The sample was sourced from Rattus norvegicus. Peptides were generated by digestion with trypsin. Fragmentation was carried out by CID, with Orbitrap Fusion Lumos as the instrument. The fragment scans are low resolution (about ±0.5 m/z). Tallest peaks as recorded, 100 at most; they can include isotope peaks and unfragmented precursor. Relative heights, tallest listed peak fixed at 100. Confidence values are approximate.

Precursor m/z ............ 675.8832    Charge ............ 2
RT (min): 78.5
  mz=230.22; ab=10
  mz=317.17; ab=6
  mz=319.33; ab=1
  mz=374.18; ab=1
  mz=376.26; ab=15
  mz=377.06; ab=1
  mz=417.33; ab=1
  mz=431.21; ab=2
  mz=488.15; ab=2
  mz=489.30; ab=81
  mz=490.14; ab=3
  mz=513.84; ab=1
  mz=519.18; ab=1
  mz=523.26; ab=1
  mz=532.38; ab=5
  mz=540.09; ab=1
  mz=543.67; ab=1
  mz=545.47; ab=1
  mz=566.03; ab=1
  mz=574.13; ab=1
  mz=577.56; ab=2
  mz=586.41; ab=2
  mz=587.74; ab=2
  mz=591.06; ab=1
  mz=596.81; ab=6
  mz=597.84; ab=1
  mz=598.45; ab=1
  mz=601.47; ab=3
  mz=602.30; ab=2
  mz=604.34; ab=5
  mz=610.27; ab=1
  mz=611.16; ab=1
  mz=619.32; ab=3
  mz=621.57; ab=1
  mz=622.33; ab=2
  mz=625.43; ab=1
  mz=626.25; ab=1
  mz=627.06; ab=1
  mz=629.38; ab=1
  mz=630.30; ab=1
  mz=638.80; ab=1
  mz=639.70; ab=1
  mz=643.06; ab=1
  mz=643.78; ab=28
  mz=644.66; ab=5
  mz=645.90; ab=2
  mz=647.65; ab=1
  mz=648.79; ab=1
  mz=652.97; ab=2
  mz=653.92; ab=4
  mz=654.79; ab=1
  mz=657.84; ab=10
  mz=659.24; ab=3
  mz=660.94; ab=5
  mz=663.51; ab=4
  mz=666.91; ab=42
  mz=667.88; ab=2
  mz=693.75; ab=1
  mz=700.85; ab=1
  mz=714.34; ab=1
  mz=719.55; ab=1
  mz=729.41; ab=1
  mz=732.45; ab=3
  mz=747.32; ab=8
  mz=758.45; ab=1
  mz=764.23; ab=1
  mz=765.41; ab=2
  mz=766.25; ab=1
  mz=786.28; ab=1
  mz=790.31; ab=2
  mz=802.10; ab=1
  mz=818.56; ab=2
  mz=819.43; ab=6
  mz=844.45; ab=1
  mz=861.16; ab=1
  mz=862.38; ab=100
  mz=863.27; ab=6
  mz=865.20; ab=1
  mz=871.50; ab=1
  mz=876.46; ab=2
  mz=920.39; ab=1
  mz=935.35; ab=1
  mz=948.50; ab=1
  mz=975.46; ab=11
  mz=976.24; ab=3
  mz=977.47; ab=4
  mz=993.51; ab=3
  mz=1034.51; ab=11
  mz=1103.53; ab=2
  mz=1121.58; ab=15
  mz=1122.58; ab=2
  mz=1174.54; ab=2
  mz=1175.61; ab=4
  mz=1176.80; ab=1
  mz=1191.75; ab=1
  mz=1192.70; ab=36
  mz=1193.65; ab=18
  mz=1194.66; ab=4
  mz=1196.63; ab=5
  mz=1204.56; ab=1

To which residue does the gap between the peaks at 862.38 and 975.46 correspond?
The interval measures 113.08 and matches leucine or isoleucine (L/I), residue mass 113.08.

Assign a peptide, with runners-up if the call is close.
  (tmt)-SGGTSQDIK(tmt)	99%

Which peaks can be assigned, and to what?
317.17 b1, 376.26 y1, 489.30 y2, 490.14 y2 M+1, 532.38 b4, 604.34 y3, 619.32 b5, 666.91 precursor-18^2, 732.45 y4, 747.32 b6, 819.43 y5, 862.38 b7, 863.27 b7 M+1, 975.46 b8, 977.47 y7, 1034.51 y8

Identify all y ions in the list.
y1, y2, y3, y4, y5, y7 and y8.

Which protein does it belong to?
Thyroid hormone receptor-associated protein 3 (Thrap3, Q5M7V8), residues 207 to 215; number of other genes with the same peptide: 1.

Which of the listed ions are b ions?
b1, b4, b5, b6, b7 and b8.

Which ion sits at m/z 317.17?
The m/z 317.17 peak is b1, meaning the first residue (S), charge 1+.